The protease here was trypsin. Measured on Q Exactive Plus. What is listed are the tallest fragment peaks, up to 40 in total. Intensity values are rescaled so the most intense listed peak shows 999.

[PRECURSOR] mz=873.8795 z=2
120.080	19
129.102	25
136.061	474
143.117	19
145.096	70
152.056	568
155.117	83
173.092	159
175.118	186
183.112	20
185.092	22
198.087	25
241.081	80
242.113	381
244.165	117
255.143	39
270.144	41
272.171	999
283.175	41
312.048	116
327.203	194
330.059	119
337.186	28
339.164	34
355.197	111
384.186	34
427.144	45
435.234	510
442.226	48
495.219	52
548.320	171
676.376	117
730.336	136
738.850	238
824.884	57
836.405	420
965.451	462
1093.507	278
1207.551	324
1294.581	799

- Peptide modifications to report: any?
  Yes, phosphorylation on S3 and carbamidomethylation on C9.

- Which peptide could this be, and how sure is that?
  TAS(ph)LSNQEC(cam)QLYPR (prob. 99%)

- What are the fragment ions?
  175.118: y1, 272.171: y2, 435.234: y3, 548.320: y4, 676.376: y5, 836.405: y6, 965.451: y7, 1093.507: y8, 1207.551: y9, 1294.581: y10, 173.092: b2, 255.143: y2-NH3, 738.850: y12-H3PO4^2, 242.113: b3-H3PO4, 355.197: b4-H3PO4, 442.226: b5-H3PO4, 145.096: a2, 824.884: precursor-H3PO4^2

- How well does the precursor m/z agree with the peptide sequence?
  0.0 ppm, based on a calculated m/z of 873.8795.

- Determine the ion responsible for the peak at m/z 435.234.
  Assignment for m/z 435.234: y3, i.e. the last 3 residues (YPR), charge 1+.

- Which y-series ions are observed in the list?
  y1, y2, y3, y4, y5, y6, y7, y8, y9 and y10.

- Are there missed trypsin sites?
  None present.